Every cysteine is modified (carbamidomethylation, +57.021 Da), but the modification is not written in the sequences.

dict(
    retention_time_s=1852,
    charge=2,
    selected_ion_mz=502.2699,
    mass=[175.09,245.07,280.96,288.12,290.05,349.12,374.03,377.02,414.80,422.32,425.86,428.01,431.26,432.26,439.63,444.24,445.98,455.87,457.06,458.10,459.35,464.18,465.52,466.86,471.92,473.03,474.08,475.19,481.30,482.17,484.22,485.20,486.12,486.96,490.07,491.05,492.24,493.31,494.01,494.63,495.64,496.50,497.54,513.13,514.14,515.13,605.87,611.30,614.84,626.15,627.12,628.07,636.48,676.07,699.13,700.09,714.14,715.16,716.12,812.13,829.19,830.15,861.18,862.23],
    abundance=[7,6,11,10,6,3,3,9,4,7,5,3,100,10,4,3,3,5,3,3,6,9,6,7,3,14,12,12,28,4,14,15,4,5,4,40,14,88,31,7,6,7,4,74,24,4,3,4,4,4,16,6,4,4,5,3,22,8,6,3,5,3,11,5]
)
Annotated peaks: 175.09 is y_1+ +R | 288.12 is y_2+ +L | 513.13 is y_4+ +PQ | 627.12 is y_5+ +N | 714.14 is y_6+ +S | 861.18 is y_7+ +F | 431.26 is y_7++ | 290.05 is b_3+ +AAF | 377.02 is b_4+ +S | 491.05 is b_5+ +N | 829.19 is b_8+ +PQL | 473.03 is b_5-H2O+ | 699.13 is b_7-NH3+ | 493.31 is precursor-H2O++ | 494.01 is precursor-NH3++ | 492.24 is b_5+ isotope | 514.14 is y_4+ isotope | 628.07 is y_5+ isotope | 715.16 is y_6+ isotope | 830.15 is b_8+ isotope | 862.23 is y_7+ isotope
Hits:
#1 AAFSNPQLR - 99%
Modified residues: none; Matched intensity: 65%; Bond coverage: 6 of 8; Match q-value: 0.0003; Neutral mass: 1002.525 Da

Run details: Peptides were produced with trypsin as the protease. Which fragmentation method? CID. The fragment scans are low resolution (about ±0.5 m/z).